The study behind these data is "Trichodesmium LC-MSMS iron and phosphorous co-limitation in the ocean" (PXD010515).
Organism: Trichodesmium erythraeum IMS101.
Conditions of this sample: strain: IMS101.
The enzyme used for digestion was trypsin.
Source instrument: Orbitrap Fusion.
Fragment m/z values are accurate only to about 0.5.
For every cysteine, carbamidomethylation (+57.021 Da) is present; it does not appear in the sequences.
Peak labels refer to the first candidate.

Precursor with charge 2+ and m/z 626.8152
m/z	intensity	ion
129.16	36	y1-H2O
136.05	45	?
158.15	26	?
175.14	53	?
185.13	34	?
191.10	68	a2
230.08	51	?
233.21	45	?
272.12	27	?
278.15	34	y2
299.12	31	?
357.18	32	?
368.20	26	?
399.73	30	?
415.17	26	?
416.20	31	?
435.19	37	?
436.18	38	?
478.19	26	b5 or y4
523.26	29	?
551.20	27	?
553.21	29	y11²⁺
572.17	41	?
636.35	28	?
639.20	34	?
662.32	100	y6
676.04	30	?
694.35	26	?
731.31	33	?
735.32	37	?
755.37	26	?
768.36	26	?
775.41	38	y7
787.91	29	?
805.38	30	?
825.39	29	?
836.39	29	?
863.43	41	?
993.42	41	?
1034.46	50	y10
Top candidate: FAGDSLPSSLMK - 0.99
Modified residues: none
Chemical formula: C55H89N13O18S
Monoisotopic mass: 1251.6169 Da
Precursor mass error: -0.9 ppm
Explained intensity: 26%
From protein: Type II secretion system protein E (Tery_1748, Q114R6)
Location: 164-175
Taxon: Trichodesmium erythraeum
Observed mass: 1251.616 Da